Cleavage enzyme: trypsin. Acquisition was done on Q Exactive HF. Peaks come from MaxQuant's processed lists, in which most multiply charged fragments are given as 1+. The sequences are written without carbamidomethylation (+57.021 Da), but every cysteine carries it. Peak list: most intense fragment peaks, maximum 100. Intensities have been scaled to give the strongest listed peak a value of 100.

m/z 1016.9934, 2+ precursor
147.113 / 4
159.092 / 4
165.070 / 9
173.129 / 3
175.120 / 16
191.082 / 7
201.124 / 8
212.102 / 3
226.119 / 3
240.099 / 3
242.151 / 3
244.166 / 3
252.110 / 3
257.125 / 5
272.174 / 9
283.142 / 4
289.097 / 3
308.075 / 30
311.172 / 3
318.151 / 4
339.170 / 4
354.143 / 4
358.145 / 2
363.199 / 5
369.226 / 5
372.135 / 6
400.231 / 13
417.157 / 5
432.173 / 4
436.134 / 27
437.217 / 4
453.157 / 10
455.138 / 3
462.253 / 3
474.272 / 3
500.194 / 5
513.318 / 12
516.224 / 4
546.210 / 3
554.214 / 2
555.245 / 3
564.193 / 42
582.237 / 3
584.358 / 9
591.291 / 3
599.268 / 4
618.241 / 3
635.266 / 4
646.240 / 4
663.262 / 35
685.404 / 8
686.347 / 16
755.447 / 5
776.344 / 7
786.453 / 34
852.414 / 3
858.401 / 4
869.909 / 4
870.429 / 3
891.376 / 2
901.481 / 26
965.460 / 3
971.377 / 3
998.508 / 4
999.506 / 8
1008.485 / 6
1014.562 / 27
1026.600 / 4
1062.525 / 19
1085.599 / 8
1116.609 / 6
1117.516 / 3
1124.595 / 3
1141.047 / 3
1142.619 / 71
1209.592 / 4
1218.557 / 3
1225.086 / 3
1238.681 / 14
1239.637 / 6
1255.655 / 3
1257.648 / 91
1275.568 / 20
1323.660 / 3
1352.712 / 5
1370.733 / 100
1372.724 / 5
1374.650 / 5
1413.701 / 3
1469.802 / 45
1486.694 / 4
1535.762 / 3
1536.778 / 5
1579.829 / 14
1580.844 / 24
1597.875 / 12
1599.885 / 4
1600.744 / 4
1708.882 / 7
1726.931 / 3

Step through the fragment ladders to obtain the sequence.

Precursor at m/z 1016.9934 and 2+, hence neutral mass 2031.972 Da.

y series, C-terminal residue first, counted from water plus a proton (19.018):
y2 272.174: +253.156 = a mass that would fit P + R
y3 400.231: +128.057 = Q
y4 513.318: +113.087 = L/I
y5 584.358: +71.040 = A
y6 685.404: +101.046 = T
y7 786.453: +101.049 = T
y8 901.481: +115.028 = D
y9 1014.562: +113.081 = L/I
y10 1085.599: +71.037 = A
y11 1142.619: +57.020 = G
y12 1257.648: +115.029 = D
y13 1370.733: +113.085 = L/I
y14 1469.802: +99.069 = V
y15 1597.875: +128.073 = Q
Final y -> MH+: 435.10 = a stretch that the mass alone does not identify

b ladder, starting at 1.007 for a proton, read from the N-terminus:
b2 308.075: +307.068 = a mass that would fit C(+57.02) + M(+15.99)
b3 436.134: +128.059 = Q
b4 564.193: +128.059 = Q
b5 663.262: +99.069 = V
b6 776.344: +113.082 = L/I
b7 891.376: +115.032 = D

What the steps support is [gap 307.068]QQVLDGALDTTALQ[gap 253.156]; they leave the rest open. L stands for leucine or isoleucine, which have the same mass.

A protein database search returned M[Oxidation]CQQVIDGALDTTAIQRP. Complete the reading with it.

The gap of 307.068 is M[Oxidation]C[Carbamidomethyl], calculated 307.066.
The gap of 253.156 is RP, calculated 253.154.
The whole peptide comes to 2031.972 Da, against 2031.972 measured.

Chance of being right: 0.99
Fragment assignments: 242.15: int(IQ) | 257.13: int(QQ) | 272.17: y2 | 289.10: int(CQ) | 308.08: b2 | 372.14: b3-CH4SO | 400.23: y3 | 417.16: int(CQQ) | 436.13: b3 | 500.19: b4-CH4SO | 513.32: y4 | 516.22: int(CQQV) | 564.19: b4 | 584.36: y5 | 599.27: b5-CH4SO | 635.27: a5 | 646.24: b5-NH3 | 663.26: b5 | 685.40: y6 | 776.34: b6 | 786.45: y7 | 891.38: b7 | 901.48: y8 | 1008.49: p-NH3++ | 1014.56: y9 | 1085.60: y10 | 1142.62: y11 | 1239.64: y12-H2O | 1257.65: y12 | 1352.71: y13-H2O | 1370.73: y13 | 1469.80: y14 | 1580.84: y15-NH3 | 1597.88: y15 | 1708.88: y16-NH3